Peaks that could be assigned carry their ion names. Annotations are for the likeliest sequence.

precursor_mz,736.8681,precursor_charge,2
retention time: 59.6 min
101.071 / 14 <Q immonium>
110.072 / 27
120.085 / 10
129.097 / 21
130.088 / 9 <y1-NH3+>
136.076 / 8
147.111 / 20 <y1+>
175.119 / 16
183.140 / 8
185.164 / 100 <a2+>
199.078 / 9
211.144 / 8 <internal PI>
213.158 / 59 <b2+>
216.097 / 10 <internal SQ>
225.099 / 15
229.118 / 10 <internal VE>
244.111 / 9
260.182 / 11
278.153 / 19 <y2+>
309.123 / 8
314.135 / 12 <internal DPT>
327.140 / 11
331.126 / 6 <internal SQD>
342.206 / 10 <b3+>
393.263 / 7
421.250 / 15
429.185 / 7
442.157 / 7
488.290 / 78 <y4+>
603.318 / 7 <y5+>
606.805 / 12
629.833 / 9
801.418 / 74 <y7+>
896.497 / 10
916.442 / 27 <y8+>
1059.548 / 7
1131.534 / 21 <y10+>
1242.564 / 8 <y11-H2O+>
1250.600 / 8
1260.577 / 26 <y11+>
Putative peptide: IVESQDPTDPIMK
Confidence: secure, 99%
Alternative assignments: none
PTMs: none
Formula: C63H105N15O23S
Mass error: -0.8 ppm
Matched intensity: 69%
Bond coverage: 8 of 12
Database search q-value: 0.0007
Protein: Multifunctional fusion protein (ALDH4A1, A0A1D5PXI1)
Cleavage: one end was not made by the enzyme
Residues the ladder does not order: I1-V2, S4-Q5, P7-T8, P10-I11

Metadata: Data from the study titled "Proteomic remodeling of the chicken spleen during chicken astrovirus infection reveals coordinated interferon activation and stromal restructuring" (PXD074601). Sample source (organism): Gallus gallus. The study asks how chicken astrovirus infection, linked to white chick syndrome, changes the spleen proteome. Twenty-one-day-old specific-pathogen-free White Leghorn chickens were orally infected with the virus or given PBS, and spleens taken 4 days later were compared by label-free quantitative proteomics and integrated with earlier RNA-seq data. Conditions of this sample: strain: specific-pathogen-free White Leghorn; material: spleen; time: 4 days post-infection. The protease used was trypsin. Measured on Q Exactive.